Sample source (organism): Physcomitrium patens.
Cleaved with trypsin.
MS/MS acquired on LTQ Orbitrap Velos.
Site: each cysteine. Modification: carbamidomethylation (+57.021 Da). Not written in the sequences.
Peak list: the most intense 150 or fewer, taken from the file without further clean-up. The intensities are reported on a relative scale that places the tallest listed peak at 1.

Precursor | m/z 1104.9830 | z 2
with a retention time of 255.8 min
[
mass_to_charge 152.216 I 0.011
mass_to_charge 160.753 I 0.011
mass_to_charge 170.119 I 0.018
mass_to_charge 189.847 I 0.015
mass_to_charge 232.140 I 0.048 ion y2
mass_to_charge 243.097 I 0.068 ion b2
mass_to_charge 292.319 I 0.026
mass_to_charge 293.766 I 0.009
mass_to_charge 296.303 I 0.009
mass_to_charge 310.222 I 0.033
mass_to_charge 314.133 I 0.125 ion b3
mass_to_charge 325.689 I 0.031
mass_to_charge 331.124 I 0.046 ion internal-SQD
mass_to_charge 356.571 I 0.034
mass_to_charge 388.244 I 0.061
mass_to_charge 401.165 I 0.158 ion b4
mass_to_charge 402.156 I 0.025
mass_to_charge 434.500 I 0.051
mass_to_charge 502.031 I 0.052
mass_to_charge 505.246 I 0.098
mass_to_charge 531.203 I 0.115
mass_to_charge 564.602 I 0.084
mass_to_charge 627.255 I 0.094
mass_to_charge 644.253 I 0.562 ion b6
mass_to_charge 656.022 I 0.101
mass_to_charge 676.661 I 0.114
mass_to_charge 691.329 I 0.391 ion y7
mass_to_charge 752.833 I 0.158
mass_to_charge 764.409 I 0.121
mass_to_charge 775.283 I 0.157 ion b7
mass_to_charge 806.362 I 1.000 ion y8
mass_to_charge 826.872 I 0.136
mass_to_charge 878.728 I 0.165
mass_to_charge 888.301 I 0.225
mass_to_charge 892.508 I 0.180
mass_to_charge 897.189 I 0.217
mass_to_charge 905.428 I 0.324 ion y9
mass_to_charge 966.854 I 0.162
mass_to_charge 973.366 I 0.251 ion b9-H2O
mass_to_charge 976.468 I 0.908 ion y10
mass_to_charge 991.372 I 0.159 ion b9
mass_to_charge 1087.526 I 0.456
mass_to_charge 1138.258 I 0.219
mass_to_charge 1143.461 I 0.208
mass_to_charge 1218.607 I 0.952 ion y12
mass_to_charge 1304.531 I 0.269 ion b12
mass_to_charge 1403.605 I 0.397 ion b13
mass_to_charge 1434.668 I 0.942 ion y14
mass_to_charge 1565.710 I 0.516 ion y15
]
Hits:
1. [+42.0106]-AEASQDMSELEAVDSSEGVGR | 99%
Elemental formula: C87H141N25O40S | Monoisotopic mass: 2207.9488 Da | Mass error: +1.2 ppm | Protein match: NTF2 domain-containing protein (LOC112295538, A0A2K1L3U7) | Position in protein: 2-22 | Precursor neutral mass: 2207.951 Da | Order taken from the database: A1-E2, Q5-D6, S8-E9, L10-E11, S15-V19, G20-R21